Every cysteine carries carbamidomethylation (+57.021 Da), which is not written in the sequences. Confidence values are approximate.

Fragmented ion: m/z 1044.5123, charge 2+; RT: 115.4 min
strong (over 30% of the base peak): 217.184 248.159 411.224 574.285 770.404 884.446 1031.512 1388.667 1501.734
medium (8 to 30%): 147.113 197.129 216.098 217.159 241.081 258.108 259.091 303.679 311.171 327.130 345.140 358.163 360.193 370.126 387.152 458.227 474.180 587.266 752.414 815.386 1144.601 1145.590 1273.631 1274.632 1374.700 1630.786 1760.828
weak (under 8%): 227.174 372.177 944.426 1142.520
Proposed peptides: {"LSQEEIDEIFNPVYYTK": "99%"}
Elemental formula: C96H142N20O32
Precursor mass error: +0.1 ppm
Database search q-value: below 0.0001
From protein: Adenylosuccinate lyase (purB, P72478)
Position in protein: 403-419
Observed mass: 2087.010 Da
Peak annotations: 147.11 -> y1 +K, 248.16 -> y2 +T, 411.22 -> y3 +Y, 574.29 -> y4 +Y, 770.40 -> y6 +PV, 884.45 -> y7 +N, 1031.51 -> y8 +F, 1144.60 -> y9 +I, 1273.63 -> y10 +E, 1388.67 -> y11 +D, 1501.73 -> y12 +I, 1630.79 -> y13 +E, 458.23 -> b4, 587.27 -> b5 +E, 815.39 -> b7 +ID, 944.43 -> b8 +E, 311.17 -> b3-H2O, 197.13 -> PV internal, 216.10 -> SQ internal, 241.08 -> EE-H2O internal, 258.11 -> QE internal, 259.09 -> EE internal, 327.13 -> SQE-H2O internal, 345.14 -> SQE internal, 360.19 -> PVY internal, 372.18 -> EEI internal, 387.15 -> QEE internal, 474.18 -> SQEE internal, 1274.63 -> y10 isotope

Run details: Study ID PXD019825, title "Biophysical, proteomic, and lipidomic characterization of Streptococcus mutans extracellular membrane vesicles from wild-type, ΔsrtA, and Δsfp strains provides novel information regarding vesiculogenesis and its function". The sample analysed here came from Streptococcus mutans serotype C. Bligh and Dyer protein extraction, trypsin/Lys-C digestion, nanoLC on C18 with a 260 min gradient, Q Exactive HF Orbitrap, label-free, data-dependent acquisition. Conditions of this sample: material: cytoplasmic membrane; medium: Terleckyj defined medium; genotype: wild type. Cleaved with trypsin. The instrument used was Q Exactive HF.